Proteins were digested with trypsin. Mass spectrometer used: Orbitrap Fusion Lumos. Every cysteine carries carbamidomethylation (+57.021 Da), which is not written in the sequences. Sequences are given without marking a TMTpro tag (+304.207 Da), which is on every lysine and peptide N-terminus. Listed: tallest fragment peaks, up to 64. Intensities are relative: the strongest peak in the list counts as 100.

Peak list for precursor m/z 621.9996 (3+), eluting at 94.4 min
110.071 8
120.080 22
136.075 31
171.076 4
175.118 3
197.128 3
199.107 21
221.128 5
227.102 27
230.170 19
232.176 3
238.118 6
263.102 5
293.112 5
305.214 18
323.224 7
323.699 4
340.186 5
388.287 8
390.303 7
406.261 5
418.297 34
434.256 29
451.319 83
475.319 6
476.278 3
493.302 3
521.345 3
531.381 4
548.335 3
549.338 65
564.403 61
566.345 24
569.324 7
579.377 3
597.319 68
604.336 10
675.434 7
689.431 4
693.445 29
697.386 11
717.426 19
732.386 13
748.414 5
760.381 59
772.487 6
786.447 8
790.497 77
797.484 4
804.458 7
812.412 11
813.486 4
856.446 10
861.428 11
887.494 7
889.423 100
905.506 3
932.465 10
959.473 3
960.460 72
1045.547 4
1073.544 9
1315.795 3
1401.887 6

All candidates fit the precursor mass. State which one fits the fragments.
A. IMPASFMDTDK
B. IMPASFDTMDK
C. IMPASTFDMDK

Answer: C
b and y ions that find a matching peak: 6 for A, 7 for B and 10 for C.

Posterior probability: 0.99
Marked peaks: {"451.319": "y1", "549.338": "b2", "418.297": "b1", "566.345": "y2", "120.080": "immonium F", "717.426": "b4", "305.214": "intact tag", "697.386": "y3", "812.412": "y4", "786.447": "b5-H2O", "390.303": "a1", "804.458": "b5", "887.494": "b6-H2O", "689.431": "a4", "959.473": "y5", "521.345": "a2", "548.335": "y2-H2O", "905.506": "b6"}
Further peaks fit a co-eluting peptide: EYYEALPELK (3+), giving y2 564.403, b2 597.319, y3 693.445, b3 760.381, y4 790.497, b4 889.423, b5 960.460, b6 1073.544